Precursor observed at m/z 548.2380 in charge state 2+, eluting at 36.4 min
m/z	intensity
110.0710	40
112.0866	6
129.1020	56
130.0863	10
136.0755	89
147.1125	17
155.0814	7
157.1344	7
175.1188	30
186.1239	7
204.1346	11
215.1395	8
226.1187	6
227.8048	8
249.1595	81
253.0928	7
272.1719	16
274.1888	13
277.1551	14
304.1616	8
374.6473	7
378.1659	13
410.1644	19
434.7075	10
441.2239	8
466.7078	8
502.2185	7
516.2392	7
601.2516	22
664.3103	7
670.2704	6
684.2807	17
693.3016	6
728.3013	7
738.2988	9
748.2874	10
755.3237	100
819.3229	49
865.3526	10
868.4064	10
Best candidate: YIAM(+15.99)C(+57.02)HER
Probability correct: 99%
Modifications: oxidation on M4 and carbamidomethylation on C5 | Elemental formula: C45H70N14O14S2 | Backbone bonds with an ion: 7 of 7 | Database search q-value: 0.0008 | Protein match: DNA replication licensing factor MCM7 (Mcm7, Q61881) | Organism: Mus musculus | Observed mass: 1094.461 Da
Marked peaks:
y1 175.1188
y2 304.1616
y3 441.2239
y4 601.2516
y5 748.2874
y5^2 374.6473
y6 819.3229
y6^2 410.1644
y7^2 466.7078
b2 277.1551
y6-64 755.3237
y6-64^2 378.1659
y7-64 868.4064
y7-64^2 434.7075
a2 249.1595
p-64^2 516.2392
immonium H 110.0710
immonium R-17 112.0866
immonium Y 136.0755

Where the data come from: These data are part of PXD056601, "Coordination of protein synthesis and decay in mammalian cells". Taxonomy: Mus musculus. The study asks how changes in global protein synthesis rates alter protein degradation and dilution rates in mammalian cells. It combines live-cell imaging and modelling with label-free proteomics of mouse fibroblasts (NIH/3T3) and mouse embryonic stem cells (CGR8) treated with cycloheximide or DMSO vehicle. Protease for the digest: trypsin. Fragmentation by HCD; spectra measured on Orbitrap Exploris 480.